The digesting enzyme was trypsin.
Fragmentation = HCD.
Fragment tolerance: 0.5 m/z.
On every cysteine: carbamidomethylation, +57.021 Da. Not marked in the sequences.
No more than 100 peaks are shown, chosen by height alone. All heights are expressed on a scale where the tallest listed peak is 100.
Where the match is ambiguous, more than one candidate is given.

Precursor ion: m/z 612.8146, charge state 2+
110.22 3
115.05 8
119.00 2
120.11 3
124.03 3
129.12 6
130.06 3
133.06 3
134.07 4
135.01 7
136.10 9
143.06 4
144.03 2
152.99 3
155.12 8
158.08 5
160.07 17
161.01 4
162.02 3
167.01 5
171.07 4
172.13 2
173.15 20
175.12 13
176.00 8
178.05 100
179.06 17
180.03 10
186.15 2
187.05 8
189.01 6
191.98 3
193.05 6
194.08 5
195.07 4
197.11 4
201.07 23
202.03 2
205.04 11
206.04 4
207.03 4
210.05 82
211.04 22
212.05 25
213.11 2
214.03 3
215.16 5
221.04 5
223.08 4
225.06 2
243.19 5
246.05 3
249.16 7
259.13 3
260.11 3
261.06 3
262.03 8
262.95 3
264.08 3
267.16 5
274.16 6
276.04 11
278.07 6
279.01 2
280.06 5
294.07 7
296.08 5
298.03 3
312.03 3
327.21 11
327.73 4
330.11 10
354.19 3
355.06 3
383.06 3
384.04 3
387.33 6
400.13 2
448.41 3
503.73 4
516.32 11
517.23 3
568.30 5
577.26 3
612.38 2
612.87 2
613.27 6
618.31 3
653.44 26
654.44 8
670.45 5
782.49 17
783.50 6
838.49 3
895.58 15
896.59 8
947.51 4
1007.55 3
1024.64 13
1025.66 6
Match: AEELEHELVR
Reliability: confident
Competing matches: none close
Mods: none
Error: +0.0 ppm
Matched intensity: 26%
Bonds covered: 8 of 9
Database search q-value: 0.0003
Order taken from the database: A1-E2
Assigned peaks: 158.08 y1-NH3 | 173.15 a2 | 175.12 y1 | 201.07 b2 | 274.16 y2 | 327.21 y5^2+ | 330.11 b3 | 387.33 y3 | 516.32 y4 | 517.23 y4 isotope | 653.44 y5 | 654.44 y5 isotope | 782.49 y6 | 783.50 y6 isotope | 895.58 y7 | 896.59 y7 isotope | 1007.55 y8-NH3 | 1024.64 y8 | 1025.66 y8 isotope